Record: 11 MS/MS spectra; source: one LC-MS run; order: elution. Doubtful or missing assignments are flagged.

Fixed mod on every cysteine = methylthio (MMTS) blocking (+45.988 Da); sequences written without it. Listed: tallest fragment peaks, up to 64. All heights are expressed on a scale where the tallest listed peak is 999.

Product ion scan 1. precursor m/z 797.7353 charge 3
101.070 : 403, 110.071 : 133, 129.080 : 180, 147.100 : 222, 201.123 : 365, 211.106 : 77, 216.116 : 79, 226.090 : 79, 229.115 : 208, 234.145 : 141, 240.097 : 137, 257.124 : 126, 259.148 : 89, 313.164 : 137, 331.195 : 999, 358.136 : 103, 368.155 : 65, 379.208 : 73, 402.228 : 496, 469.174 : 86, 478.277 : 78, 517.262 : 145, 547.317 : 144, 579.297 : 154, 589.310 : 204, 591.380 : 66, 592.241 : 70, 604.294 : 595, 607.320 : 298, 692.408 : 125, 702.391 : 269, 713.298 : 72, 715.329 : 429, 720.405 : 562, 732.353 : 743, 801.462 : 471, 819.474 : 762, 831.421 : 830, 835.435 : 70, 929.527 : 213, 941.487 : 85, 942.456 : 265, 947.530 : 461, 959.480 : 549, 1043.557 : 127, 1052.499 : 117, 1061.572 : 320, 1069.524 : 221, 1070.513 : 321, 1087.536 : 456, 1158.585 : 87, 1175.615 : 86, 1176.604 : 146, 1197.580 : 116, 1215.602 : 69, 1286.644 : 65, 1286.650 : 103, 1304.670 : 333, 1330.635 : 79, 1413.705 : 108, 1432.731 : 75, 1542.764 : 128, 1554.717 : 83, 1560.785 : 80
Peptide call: EVLQHLVQNN(deam)QQQVQSDAPSK
Est. probability: 95%
Lower-ranked matches: none
Intensity explained: 83%; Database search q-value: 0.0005
Fragment assignments: 331.195 y3+ | 831.421 y8+ | 819.474 b7+ | 732.353 y7+ | 604.294 y6+ | 720.405 b6+ | 959.480 y9+ | 801.462 b7-H2O+ | 947.530 b8+ | 1087.536 y10+ | 715.329 y7-NH3+ | 101.070 imm Q | 201.123 a2+ | 1304.670 b11+ | 1070.513 y10-NH3+ | 1061.572 b9+ | 607.320 b5+ | 702.391 b6-H2O+ | 942.456 y9-NH3+ | 1069.524 y10-H2O+ | 929.527 b8-H2O+ | 229.115 b2+ | 589.310 b5-H2O+ | 1176.604 b10+ | 517.262 y5+ | 234.145 y2+ | 110.071 imm H | 1542.764 b13-H2O+ | 1043.557 b9-H2O+ | 257.124 int QQ | 692.408 a6+ | 1197.580 y11-H2O+ | 358.136 int QNN(deam) | 1286.650 b11-H2O+ | 1158.585 b10-H2O+ | 1554.717 y14-H2O+ | 1560.785 b13+ | 1330.635 y12+ | 478.277 int VLQH | 211.106 b2-H2O+ | 1432.731 b12+ | 379.208 int LQH | 1215.602 y11+

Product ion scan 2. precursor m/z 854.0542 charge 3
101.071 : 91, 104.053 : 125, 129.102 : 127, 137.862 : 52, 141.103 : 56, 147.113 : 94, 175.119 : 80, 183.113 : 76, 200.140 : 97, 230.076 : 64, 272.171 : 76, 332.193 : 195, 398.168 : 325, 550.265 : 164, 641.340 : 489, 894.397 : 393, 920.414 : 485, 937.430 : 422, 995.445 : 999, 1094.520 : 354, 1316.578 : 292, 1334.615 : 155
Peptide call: QVDLHSEQPAGGDMVTSEQSMGQK selected as M+1
Est. probability: 90%
Lower-ranked matches: none
Intensity explained: 84%; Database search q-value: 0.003
Fragment assignments: 995.445 y9+ | 920.414 b8-NH3+ | 937.430 b8+ | 894.397 y8+ | 1094.520 y10+ | 398.168 int PAGGD | 1316.578 b13-H2O+ | 332.193 y3+ | 550.265 y5+ | 1334.615 b13+ | 129.102 y1-H2O+ | 104.053 imm M | 200.140 a2+ | 147.113 y1+ | 101.071 a1+ | 230.076 int GGD

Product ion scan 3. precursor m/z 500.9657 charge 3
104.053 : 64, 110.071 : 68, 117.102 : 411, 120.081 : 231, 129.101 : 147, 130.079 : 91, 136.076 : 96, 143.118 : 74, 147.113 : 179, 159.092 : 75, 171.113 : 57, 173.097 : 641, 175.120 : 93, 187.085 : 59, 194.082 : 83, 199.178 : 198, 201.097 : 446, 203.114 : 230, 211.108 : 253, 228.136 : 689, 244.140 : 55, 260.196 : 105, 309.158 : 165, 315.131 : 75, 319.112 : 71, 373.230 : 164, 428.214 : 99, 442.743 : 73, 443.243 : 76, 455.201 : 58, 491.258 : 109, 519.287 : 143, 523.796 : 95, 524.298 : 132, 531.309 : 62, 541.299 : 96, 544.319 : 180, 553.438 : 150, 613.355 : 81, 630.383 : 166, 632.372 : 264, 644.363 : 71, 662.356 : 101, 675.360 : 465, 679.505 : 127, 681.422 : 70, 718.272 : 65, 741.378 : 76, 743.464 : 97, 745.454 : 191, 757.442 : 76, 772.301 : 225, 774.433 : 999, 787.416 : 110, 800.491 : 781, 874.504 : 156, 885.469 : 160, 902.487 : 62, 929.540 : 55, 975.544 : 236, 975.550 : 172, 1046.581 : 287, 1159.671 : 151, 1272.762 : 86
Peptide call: VQLLATEIIEKSR selected as M+1
Est. probability: 99%
Lower-ranked matches: none
Intensity explained: 26%; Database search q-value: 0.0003; Protein: Vitellogenin (AOXY_G13921, A0AAD8D8W9)
Fragment assignments: 228.136 b2+ | 1046.581 y9+ | 632.372 y5+ | 211.108 b2-NH3+ | 745.454 y6+ | 975.550 y8+ | 373.230 y6++ | 874.504 y7+ | 1159.671 y10+ | 519.287 y4+ | 524.298 y9++ isotope | 523.796 y9++ | 175.120 y1+ | 1272.762 y11+ | 244.140 y2-H2O+

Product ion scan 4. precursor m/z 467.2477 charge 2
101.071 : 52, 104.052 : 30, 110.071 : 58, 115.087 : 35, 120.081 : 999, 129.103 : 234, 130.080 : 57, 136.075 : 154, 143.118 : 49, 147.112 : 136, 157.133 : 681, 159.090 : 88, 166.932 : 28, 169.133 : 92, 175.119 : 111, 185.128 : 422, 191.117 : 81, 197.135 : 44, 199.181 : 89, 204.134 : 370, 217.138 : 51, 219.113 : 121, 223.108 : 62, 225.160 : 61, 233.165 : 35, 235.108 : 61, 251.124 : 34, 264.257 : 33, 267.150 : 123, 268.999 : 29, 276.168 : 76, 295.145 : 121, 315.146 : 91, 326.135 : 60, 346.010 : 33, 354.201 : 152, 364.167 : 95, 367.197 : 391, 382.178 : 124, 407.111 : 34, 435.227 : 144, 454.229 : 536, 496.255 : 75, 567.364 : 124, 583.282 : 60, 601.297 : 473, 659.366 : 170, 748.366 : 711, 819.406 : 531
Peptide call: IAFFSYGK selected as M+1
Est. probability: 99%
Lower-ranked matches: none
Intensity explained: 76%; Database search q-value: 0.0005; Protein: Zona pellucida sperm-binding protein 3 (EOD39_15864, A0A444V7G2)
Fragment assignments: 120.081 imm F | 748.366 y6+ | 157.133 a2+ | 454.229 y4+ | 819.406 y7+ | 601.297 y5+ | 185.128 b2+ | 367.197 y3+ | 204.134 y2+ | 129.103 y1-H2O+ | 136.075 imm Y | 147.112 y1+ | 382.178 int FFS | 267.150 int FF-CO | 219.113 int AF | 295.145 int FF | 364.167 int FFS-H2O | 191.117 int AF-CO | 235.108 int FS | 583.282 y5-H2O+

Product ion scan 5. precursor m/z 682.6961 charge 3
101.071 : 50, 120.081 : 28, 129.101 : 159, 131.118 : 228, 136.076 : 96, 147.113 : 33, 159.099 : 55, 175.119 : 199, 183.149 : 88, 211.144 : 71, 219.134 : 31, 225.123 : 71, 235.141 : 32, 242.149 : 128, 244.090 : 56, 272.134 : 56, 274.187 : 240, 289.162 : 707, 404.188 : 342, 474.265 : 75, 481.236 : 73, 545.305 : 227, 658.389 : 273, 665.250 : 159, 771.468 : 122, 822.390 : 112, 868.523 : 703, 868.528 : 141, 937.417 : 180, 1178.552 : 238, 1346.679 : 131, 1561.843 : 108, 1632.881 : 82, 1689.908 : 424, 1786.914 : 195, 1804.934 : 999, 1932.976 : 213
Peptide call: no confident match

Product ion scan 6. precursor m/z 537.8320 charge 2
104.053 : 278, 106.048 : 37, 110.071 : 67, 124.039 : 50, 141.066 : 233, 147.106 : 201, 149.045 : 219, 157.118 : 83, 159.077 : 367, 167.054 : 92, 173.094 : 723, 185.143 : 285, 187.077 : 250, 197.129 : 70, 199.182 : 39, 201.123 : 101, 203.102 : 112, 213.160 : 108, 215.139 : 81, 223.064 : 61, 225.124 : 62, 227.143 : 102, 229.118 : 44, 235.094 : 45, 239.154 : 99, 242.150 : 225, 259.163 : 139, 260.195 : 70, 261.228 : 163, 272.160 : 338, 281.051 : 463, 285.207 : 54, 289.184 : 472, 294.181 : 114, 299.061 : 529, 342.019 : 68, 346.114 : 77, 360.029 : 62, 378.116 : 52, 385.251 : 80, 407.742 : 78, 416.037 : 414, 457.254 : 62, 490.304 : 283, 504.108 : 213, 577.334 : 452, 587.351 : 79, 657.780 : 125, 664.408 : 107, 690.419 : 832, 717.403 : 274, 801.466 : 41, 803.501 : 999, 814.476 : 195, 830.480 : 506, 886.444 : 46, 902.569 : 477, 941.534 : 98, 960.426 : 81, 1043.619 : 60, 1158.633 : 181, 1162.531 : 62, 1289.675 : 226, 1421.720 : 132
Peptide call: TAVLISPVFK
Est. probability: 99%
Lower-ranked matches: none
Intensity explained: 34%; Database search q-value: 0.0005; Protein: MAM and LDL-receptor class A domain-containing protein 1-like (MALRD1, A0AAD8FMQ9); Cleavage: one end was not made by the enzyme
Fragment assignments: 803.501 y7+ | 690.419 y6+ | 173.094 b2+ | 902.569 y8+ | 577.334 y5+ | 272.160 b3+ | 490.304 y4+ | 294.181 y2+ | 664.408 b7-H2O+

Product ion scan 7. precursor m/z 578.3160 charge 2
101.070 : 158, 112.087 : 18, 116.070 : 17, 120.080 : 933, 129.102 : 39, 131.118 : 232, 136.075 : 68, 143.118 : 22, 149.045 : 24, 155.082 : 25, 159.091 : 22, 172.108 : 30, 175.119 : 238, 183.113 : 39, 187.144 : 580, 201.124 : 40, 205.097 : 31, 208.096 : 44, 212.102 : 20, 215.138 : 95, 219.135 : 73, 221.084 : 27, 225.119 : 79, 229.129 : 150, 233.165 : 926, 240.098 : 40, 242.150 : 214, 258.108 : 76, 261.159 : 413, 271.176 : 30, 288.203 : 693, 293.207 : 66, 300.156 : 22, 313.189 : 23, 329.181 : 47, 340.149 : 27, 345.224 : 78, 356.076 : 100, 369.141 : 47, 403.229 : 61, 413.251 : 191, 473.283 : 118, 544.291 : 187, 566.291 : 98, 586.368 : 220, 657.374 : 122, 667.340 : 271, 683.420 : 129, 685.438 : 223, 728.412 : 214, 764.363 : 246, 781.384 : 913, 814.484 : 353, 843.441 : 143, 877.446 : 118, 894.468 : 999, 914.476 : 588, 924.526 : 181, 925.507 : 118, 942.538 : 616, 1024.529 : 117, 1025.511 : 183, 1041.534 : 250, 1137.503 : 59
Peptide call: LFINTYDLR selected as M+1
Est. probability: 99%
Lower-ranked matches: none
Intensity explained: 50%; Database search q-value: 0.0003; Protein: Lysosome-associated membrane glycoprotein 2 (EOD39_20044, A0A444TZK7)
Fragment assignments: 894.468 y7+ | 120.080 imm F | 233.165 a2+ | 781.384 y6+ | 288.203 y2+ | 261.159 b2+ | 667.340 y5+ | 1041.534 y8+ | 764.363 y6-NH3+ | 175.119 y1+ | 877.446 y7-NH3+ | 566.291 y4+ | 136.075 imm Y | 403.229 y3+ | 329.181 int INT | 271.176 y2-NH3+ | 112.087 imm R-NH3

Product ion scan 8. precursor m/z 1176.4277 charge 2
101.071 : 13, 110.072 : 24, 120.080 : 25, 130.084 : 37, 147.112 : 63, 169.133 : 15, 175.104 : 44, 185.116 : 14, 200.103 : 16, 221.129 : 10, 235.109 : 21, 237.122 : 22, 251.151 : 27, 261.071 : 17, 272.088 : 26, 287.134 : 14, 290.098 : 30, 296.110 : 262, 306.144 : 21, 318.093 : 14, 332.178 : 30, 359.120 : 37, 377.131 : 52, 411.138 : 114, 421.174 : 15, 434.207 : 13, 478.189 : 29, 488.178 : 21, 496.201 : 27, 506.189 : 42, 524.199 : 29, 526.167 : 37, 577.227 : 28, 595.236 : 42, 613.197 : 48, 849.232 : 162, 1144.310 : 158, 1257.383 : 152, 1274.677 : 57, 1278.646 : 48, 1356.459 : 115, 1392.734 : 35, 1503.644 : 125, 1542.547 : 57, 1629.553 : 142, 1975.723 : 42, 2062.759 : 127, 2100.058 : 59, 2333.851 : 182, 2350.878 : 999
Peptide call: SSDSFAQSWVITGDSCSDDCK and a sodium ion in place of a proton (+21.982 Da), position not fixed by the fragments
Est. probability: 90%
Lower-ranked matches: none
Protein: Guanylate cyclase (EOD39_8564, A0A662YZ26)
Fragment assignments: 296.110 y2+ | 849.232 y7+ | 1144.310 y10+ | 1257.383 y11+ | 1629.553 y14+ | 2062.759 y18+ | 1503.644 b14+ | 1356.459 y12+ | 411.138 y3+ | 147.112 y1+ | 1542.547 y13+ | 377.131 b4+ | 613.197 y5+ | 595.236 b6+ | 1975.723 y17+ | 506.189 b5-H2O+ | 526.167 y4+ | 130.084 y1-NH3+ | 359.120 b4-H2O+ | 290.098 b3+ | 524.199 b5+ | 577.227 b6-H2O+ | 496.201 a5+ | 272.088 b3-H2O+ | 120.080 imm F | 306.144 int SFA | 235.109 int SF | 200.103 int AQ | 421.174 int DSFA | 287.134 int AQS | 318.093 int SDD | 434.207 int SFAQ | 101.071 imm Q

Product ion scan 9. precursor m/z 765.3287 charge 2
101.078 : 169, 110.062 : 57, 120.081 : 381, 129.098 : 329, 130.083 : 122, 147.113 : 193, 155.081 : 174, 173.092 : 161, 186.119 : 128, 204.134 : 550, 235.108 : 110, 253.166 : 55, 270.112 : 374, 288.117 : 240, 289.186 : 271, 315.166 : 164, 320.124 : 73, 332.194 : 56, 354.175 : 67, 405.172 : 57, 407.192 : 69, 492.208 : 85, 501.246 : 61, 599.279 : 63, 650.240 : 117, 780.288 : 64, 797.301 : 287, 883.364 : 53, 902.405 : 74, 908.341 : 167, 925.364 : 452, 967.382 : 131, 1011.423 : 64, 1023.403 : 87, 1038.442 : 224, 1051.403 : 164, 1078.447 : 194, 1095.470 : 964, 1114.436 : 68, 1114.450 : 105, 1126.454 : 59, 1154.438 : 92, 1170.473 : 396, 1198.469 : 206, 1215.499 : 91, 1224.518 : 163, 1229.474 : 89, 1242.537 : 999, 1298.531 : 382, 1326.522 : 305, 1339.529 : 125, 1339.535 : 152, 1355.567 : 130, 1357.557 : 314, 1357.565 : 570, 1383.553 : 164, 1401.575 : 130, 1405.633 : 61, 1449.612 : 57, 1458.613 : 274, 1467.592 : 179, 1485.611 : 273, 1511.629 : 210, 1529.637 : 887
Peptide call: unidentified

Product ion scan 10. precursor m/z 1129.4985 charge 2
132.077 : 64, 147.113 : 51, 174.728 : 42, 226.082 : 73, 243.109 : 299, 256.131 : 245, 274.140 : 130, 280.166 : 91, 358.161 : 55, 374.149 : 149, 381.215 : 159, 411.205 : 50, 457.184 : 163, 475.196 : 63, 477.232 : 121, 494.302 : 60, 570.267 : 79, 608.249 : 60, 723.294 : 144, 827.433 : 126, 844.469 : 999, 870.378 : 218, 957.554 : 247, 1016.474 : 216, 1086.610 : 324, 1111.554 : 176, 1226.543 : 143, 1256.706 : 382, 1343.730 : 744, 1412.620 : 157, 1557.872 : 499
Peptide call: NQMTIQEWEQVFDMSQDK selected as M+1
Est. probability: 99%
Lower-ranked matches: none
Intensity explained: 26%; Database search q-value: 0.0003; Protein: DNA replication licensing factor MCM6 (AOXY_G3811, A0AAD8GG91)
Fragment assignments: 243.109 b2+ | 870.378 y7+ | 457.184 b4-H2O+ | 1412.620 y11+ | 374.149 b3+ | 723.294 y6+ | 1226.543 y10+ | 477.232 y4+ | 570.267 b5-H2O+ | 226.082 b2-NH3+ | 475.196 b4+ | 147.113 y1+

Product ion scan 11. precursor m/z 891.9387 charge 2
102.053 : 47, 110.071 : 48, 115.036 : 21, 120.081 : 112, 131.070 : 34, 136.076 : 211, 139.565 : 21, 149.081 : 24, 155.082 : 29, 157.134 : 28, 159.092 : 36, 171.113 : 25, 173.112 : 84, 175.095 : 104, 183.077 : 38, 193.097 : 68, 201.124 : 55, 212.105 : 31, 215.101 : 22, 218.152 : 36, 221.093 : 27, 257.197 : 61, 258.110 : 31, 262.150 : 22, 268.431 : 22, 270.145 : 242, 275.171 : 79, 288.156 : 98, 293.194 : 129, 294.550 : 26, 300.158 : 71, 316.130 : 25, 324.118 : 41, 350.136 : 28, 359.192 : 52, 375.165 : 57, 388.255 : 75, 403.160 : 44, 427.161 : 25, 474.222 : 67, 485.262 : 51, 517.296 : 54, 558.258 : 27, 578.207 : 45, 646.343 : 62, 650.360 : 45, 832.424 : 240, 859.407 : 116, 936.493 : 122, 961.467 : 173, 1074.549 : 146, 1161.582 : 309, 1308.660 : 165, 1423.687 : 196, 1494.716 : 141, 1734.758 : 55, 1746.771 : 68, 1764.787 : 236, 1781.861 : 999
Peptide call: SSLADFSLEWEELGAK selected as M+1
Est. probability: 99%
Lower-ranked matches: none
Intensity explained: 63%; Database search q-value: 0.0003; Protein: Homocysteine S-methyltransferase 1 isoform X1 (HMT-1, A0AAD8DC82)
Fragment assignments: 1781.861 prec+ | 1161.582 y10+ | 270.145 b3-H2O+ | 832.424 y7+ | 1423.687 y12+ | 961.467 y8+ | 1308.660 y11+ | 1074.549 y9+ | 1494.716 y13+ | 120.081 imm F | 288.156 b3+ | 275.171 y3+ | 388.255 y4+ | 300.158 int LAD | 474.222 b5+ | 646.343 y6+ | 201.124 y2-NH3+ | 517.296 y5+ | 359.192 b4+ | 159.092 imm W | 218.152 y2+ | 350.136 int DFS | 558.258 int LEWE | 316.130 int EW | 171.113 int LG

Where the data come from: The specimen is from Acipenser baerii. The proteins underwent trypsin digestion. Spectrometer: Orbitrap Exploris 480.